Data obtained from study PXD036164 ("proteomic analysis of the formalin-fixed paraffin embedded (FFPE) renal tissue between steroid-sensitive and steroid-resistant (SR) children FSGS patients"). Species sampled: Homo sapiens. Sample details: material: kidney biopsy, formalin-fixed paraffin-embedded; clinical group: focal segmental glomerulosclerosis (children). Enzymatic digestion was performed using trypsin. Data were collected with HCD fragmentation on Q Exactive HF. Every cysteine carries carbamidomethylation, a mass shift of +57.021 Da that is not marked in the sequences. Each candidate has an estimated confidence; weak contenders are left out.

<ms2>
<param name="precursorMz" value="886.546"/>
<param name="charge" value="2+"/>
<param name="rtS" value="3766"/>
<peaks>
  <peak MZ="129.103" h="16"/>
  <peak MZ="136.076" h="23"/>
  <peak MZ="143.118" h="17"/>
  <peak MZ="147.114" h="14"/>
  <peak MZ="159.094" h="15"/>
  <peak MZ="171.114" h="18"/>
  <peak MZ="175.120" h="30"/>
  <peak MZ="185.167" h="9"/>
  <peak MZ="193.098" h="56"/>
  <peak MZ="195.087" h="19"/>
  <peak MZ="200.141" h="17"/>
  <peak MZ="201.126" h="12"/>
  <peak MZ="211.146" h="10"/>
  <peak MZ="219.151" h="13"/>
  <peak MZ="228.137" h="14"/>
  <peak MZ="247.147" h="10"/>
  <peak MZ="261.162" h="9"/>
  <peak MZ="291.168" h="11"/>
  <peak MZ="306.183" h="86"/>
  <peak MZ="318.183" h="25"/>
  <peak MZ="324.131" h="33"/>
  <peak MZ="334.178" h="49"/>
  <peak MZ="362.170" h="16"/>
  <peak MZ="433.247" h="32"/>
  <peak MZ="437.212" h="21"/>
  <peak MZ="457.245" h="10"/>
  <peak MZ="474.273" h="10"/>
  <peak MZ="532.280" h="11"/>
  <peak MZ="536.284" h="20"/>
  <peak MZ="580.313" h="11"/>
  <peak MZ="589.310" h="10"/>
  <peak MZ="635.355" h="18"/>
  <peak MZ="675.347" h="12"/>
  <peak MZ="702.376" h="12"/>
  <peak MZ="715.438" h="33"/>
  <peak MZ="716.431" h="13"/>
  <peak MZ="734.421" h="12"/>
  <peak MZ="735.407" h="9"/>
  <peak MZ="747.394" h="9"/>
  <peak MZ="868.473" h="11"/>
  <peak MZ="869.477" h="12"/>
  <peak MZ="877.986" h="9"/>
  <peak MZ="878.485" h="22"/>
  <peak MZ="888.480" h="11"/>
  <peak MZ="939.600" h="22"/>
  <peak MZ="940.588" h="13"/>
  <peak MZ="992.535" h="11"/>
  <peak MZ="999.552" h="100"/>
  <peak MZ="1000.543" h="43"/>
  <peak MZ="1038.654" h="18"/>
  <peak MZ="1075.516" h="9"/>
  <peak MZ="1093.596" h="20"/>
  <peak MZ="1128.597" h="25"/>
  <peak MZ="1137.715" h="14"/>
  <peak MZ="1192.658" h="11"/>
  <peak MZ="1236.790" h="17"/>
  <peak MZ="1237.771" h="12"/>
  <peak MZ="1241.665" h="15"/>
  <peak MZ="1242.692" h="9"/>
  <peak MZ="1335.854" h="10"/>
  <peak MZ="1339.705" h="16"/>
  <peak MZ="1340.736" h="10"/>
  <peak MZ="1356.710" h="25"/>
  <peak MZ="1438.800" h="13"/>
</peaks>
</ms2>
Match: GHEIVVVVPE(me)VNLLLK (likely, 80%); or other (long shot, 20%)
Measured neutral mass: 1771.077 Da
Peak labels:
- y1-18, 129.103
- y1, 147.114
- b2, 195.087
- b3, 324.131
- b4, 437.212
- b5, 536.284
- b6, 635.355
- b7, 734.421
- y8, 939.600
- y9, 1038.654
- y10, 1137.715
- y11, 1236.790
- y12, 1335.854